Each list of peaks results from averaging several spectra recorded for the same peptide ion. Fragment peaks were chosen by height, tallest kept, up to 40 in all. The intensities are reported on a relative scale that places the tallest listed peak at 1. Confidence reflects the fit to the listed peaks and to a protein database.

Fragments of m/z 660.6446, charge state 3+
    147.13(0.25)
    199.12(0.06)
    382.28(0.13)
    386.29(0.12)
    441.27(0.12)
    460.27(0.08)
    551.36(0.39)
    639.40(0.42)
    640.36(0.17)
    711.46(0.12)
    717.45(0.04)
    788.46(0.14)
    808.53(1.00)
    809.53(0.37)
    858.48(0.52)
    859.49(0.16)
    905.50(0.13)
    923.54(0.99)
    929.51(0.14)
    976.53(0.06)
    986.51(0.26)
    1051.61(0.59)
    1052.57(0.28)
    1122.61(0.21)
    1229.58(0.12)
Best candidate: EKAEEEAAAGADGLSEFQK
Confidence: 90%
PTMs: none
Formula: C83H130N22O34
Monoisotopic mass: 1978.9120 Da
Cleavages seen: 8 of 18
Annotated peaks: 147.13 y1, 441.27 b4-NH3, 551.36 y4, 808.53 y7, 809.53 y7 13C, 858.48 b8, 859.49 b8 13C, 905.50 y8-H2O, 923.54 y8, 929.51 b9, 976.53 y9-H2O, 986.51 b10, 1051.61 y10, 1052.57 y10 13C, 1122.61 y11, 1229.58 b13

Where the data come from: The origin of the sample is Zea mays. Fragmentation type: HCD. Fragment masses are of low resolution, good to about 0.5 m/z.